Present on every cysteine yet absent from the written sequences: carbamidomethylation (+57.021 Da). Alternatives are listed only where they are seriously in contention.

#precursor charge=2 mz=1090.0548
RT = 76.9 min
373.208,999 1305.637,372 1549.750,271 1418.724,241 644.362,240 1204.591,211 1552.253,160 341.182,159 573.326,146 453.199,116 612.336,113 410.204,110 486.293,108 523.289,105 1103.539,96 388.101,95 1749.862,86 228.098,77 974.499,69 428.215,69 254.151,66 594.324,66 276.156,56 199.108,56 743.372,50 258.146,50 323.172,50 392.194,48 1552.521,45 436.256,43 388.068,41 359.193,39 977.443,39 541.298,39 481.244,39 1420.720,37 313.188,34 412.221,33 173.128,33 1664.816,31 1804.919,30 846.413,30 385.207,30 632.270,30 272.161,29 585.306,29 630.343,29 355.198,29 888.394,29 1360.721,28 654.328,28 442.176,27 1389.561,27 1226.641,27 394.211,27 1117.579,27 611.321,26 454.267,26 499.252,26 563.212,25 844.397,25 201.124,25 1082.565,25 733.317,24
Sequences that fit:
- ASSIASLMLTTECAVASIPEK - high
Modifications: only the fixed ones
Elemental formula: C92H159N23O33S2
Calculated monoisotopic mass: 2178.0912 Da
Error: +1.8 ppm
Explained intensity: 68%
Bonds covered: 13 of 20
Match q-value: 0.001
Precursor neutral mass: 2178.095 Da
Specificity: one end was not made by the enzyme
Order taken from the database: A1-I4, S6-L7, C13-V15, E20-K21
Marked peaks: {"y3": 373.21, "y12": 1305.64, "y14": 1549.75, "y13": 1418.72, "y6": 644.36, "y11": 1204.59, "b4-H2O": 341.18, "y5": 573.33, "b7-H2O": 612.34, "y4": 486.29, "y10": 1103.54, "y16": 1749.86, "b3-H2O": 228.10, "y9": 974.50, "int SIA-H2O": 254.15, "y2": 276.16, "b8-H2O": 743.37, "y2-H2O": 258.15, "b4": 359.19, "b5-H2O": 412.22, "int SI-CO": 173.13, "int SIA": 272.16, "b7": 630.34, "y3-H2O": 355.20, "b6-H2O": 499.25, "int SI": 201.12}

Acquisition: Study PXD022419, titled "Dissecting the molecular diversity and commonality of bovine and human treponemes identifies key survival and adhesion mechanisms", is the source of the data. Conditions of this sample: organism: Treponema phagedenis; material: cell pellet. Digested with trypsin. Instrument of acquisition: Q Exactive.